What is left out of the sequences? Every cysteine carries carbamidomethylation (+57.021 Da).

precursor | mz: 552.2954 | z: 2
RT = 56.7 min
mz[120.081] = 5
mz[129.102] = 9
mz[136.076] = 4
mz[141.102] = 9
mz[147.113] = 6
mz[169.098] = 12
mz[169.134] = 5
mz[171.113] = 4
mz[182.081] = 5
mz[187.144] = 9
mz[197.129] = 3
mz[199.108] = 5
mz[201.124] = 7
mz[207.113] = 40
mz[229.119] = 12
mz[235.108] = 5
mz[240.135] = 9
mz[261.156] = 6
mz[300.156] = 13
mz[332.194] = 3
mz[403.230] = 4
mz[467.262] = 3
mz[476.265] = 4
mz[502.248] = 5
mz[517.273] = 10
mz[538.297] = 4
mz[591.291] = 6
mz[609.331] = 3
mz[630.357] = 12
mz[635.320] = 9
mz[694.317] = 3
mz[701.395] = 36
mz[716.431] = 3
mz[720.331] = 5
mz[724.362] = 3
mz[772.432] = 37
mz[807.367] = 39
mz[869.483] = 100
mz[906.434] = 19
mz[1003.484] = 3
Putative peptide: SFPAALNAANK - near certain
Molecular formula: C49H78N14O15 | Explained intensity: 65% | Cleavages seen: 9 of 10 | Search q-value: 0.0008
Annotated peaks: 869.483: y9 | 207.113: a2 | 772.432: y8 | 701.395: y7 | 169.098: PA internal | 630.357: y6 | 517.273: y5 | 240.135: PAA internal | 129.102: y1-H2O | 141.102: PA-CO internal | 147.113: y1 | 261.156: y2 | 120.081: F immonium | 235.108: b2 | 403.230: y4 | 538.297: PAALNA internal | 467.262: PAALN internal | 332.194: y3
Apparently also in the isolation window: TPVSEDMLGR/2 at m/z 552.77, with 199.108: b2 | 476.265: y4 | 591.291: y5 | 720.331: y6 | 807.367: y7 | 906.434: y8 | 1003.484: y9

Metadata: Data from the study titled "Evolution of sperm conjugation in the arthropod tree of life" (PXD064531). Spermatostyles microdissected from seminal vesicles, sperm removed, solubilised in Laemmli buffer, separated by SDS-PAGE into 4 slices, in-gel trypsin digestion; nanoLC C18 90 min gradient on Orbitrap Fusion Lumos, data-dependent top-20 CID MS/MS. The sample: organism: Cuerna striata; material: spermatostyles (pooled from several males); extract: SDS-PAGE gel slice, in-gel tryptic digest; fraction: gel slice 3. The peptides come from proteins digested with trypsin. The instrument was Orbitrap Fusion Lumos.